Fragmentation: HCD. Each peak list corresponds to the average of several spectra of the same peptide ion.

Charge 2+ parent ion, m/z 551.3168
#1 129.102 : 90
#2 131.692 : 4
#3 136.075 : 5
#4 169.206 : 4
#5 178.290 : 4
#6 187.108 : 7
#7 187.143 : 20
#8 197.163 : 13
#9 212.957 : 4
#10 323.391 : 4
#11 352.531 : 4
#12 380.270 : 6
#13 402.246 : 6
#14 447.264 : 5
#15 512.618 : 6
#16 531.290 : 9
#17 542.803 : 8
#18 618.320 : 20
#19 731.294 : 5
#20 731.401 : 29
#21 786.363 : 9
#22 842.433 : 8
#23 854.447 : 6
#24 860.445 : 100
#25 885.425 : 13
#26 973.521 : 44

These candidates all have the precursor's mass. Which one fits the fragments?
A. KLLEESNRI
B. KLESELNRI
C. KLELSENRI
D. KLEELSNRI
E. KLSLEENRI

C, namely KLELSENRI.

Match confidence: 99%
Marked peaks: 402.246 = y3, 531.290 = y4, 618.320 = y5, 731.401 = y6, 860.445 = y7, 973.521 = y8, 842.433 = y7-18, 542.803 = p-17^2+